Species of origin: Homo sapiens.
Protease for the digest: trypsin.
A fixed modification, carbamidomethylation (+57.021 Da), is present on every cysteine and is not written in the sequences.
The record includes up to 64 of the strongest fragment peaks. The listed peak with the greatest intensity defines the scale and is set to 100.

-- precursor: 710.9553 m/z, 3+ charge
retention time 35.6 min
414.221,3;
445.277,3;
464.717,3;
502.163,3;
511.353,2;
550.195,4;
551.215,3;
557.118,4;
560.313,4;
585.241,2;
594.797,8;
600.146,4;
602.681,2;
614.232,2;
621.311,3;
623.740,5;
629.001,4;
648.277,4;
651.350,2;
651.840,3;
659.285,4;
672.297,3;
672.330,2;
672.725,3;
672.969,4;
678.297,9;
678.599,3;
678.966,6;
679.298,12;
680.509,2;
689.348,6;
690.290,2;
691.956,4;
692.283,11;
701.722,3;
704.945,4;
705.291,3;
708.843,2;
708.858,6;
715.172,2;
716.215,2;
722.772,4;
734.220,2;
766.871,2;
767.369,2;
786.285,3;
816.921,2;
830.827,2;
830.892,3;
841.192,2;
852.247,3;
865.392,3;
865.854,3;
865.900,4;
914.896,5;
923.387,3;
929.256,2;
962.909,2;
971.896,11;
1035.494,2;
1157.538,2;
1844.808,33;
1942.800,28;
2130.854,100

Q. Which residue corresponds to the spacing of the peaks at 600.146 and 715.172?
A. gap=115.026; residue=aspartate (D); residue mass=115.027

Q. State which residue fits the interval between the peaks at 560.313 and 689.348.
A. The match is glutamate (E): gap 129.035, residue mass 129.043.

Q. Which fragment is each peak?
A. 445.28 y4, 560.31 y5, 689.35 y6, 594.80 y10++, 651.35 y11++, 708.86 y12++, 830.89 y14++, 1942.80 y16, 971.90 y16++, 648.28 y16+++, 691.96 y17+++, 600.15 b5, 715.17 b6, 550.20 b9++, 786.29 b13++, 672.33 y6-NH3, 865.39 y15-H3PO4++, 1844.81 y16-H3PO4, 962.91 y16-H2O++, 502.16 b5-H3PO4, 678.30 precursor-H3PO4+++, 704.95 precursor-H2O+++, 705.29 precursor-NH3+++, 2130.85 precursor, 865.90 y15-H3PO4++ iso1

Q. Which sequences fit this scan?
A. GMDS(ph)EDDLRDEVEDAVQK - very high, 99%